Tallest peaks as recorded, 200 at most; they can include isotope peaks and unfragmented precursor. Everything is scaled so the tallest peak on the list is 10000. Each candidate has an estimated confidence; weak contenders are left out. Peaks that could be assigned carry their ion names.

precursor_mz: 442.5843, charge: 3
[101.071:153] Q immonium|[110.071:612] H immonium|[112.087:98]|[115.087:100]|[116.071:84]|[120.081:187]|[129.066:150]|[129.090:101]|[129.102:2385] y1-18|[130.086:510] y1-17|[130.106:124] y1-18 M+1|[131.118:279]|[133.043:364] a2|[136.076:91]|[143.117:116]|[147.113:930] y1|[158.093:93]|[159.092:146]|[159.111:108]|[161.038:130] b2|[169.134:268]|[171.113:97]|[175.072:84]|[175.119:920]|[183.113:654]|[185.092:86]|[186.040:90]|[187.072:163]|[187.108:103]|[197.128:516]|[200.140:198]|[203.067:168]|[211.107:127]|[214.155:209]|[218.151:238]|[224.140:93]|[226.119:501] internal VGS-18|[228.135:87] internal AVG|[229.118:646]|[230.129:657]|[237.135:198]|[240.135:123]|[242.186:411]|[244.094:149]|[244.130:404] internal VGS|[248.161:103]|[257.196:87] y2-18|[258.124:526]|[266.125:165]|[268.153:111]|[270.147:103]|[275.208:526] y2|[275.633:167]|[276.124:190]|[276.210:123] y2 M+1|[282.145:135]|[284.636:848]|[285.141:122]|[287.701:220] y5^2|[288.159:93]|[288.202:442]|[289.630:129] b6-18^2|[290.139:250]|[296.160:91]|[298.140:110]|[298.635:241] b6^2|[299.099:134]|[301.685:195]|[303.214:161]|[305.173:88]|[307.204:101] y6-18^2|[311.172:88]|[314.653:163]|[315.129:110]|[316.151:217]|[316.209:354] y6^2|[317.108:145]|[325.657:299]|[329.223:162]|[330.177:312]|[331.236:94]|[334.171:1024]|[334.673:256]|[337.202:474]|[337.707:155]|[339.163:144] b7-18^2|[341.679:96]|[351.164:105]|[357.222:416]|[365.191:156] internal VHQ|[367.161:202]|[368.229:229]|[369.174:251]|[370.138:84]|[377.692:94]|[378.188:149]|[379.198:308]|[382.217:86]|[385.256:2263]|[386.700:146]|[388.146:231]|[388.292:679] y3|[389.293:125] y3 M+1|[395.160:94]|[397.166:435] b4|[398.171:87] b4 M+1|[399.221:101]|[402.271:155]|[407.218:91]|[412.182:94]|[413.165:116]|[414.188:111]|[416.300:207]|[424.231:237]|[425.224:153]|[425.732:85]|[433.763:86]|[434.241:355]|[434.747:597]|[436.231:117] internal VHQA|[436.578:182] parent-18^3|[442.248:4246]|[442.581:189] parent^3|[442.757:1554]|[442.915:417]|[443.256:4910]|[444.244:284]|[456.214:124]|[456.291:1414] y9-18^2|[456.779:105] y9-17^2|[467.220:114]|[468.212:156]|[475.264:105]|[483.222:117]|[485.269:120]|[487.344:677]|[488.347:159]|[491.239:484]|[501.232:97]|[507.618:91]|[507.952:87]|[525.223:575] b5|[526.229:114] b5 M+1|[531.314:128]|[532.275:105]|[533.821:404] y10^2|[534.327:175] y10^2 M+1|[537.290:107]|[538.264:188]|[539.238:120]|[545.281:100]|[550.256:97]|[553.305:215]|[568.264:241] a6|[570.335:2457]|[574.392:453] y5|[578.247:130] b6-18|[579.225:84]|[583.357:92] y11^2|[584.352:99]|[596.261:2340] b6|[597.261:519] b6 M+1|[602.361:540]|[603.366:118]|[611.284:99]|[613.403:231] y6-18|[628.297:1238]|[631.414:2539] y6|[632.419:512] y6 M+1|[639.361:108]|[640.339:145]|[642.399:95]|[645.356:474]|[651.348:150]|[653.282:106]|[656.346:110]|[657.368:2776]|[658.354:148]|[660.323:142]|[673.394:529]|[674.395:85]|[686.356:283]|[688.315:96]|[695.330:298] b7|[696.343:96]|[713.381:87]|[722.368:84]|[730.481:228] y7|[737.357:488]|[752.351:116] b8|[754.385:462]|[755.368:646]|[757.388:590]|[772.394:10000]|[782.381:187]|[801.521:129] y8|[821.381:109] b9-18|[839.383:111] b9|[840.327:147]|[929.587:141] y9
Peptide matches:
1. GCVHQAVGSVLKK (confident)
Calculated mass: 1324.7285 Da | Error: +1.9 ppm | Intensity explained: 26% | Bond coverage: 11 of 12 | Order taken from the database: G1-C2

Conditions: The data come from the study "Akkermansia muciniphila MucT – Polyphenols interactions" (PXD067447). Organism: Akkermansia muciniphila ATCC BAA-835. Protein digestion was performed with trypsin. Instrument used: Orbitrap Exploris 480. Fragmentation used: HCD.